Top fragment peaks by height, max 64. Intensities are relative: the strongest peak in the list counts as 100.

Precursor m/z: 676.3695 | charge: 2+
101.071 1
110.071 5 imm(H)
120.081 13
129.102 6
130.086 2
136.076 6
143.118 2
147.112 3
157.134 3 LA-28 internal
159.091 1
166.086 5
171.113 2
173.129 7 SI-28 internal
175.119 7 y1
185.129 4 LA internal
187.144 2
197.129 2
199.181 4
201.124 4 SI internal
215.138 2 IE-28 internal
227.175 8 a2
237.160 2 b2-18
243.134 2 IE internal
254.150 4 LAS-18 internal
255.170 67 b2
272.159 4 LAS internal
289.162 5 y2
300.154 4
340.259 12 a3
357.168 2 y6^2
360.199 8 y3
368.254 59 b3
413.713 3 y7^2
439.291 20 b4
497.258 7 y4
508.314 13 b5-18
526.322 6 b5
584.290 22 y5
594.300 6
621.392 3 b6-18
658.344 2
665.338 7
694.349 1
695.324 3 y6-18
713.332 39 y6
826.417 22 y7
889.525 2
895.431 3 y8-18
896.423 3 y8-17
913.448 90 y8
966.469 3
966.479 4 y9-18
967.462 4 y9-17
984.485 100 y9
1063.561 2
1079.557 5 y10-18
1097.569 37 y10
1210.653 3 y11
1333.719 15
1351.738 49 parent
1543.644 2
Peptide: [Formyl]-ILLASIESHANR (high, 90%)
Modifications: formylation on the N-terminus
Chemical formula: C58H98N18O19
Theoretical neutral mass: 1350.7256 Da
Matched intensity: 87%
Backbone bonds with an ion: 11 of 11

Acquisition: Sample source (organism): Arabidopsis thaliana. Sample details: strain: Col-0; material: root; treatment: biotin 150 µM, 1 h; extract: streptavidin pull-down of biotinylated proteins. The protease here was trypsin. Measurements were performed with Q Exactive HF as the instrument. Note that fragments of known charge are reported as if singly charged.